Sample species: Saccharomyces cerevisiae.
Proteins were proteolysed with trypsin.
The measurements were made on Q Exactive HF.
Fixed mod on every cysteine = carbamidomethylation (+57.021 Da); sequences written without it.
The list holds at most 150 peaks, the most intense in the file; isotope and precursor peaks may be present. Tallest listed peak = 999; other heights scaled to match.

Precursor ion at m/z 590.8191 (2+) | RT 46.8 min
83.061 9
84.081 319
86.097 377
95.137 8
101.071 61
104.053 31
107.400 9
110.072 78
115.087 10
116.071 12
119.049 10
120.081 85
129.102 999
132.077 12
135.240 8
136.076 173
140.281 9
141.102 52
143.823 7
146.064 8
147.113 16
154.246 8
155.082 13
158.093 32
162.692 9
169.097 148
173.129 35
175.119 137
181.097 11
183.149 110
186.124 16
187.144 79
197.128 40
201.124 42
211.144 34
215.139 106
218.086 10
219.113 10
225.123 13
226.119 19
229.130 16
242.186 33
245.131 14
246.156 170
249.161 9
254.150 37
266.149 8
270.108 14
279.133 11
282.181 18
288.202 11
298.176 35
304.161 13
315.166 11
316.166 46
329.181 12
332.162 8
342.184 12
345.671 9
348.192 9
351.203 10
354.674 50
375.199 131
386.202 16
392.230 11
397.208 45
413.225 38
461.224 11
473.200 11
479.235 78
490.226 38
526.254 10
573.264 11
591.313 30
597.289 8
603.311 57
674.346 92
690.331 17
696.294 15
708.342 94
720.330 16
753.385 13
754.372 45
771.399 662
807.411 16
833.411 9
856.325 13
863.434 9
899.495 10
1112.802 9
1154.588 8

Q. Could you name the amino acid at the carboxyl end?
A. Arginine, symbol R.

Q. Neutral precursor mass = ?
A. M = (m/z − 1.00728) × 2 = 1179.624 Da.

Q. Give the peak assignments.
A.
| m/z | ion |
|---|---|
| 175.119 | y1+ |
| 246.156 | y2+ |
| 375.199 | y3+ |
| 490.226 | y4+ |
| 603.311 | y5+ |
| 674.346 | y6+ |
| 771.399 | y7+ |
| 386.202 | y7++ |
| 899.495 | y8+ |
| 254.150 | b5++ |
| 158.093 | y1-NH3+ |
| 229.130 | y2-NH3+ |
| 473.200 | y4-NH3+ |
| 753.385 | y7-H2O+ |
| 754.372 | y7-NH3+ |
| 392.230 | b4-H2O+ |
| 282.181 | int(PAL) |
| 397.208 | int(PALD) |
| 526.254 | int(PALDE) |
| 597.289 | int(PALDEA) |
| 84.081 | imm(K-NH3) |
| 86.097 | imm(L/I) |
| 101.071 | imm(Q) |

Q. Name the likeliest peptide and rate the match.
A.
1. [Gln->pyro-Glu]-QGIKPALDEAR [firm, 99%]

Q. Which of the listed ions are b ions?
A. b5.

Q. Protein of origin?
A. Mitochondrial distribution and morphology protein 35 (MDM35, O60200), residues 60 to 70.

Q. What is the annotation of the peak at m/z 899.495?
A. Peak m/z 899.495 -> y8+: the last 8 residues (KPALDEAR), charge 1+.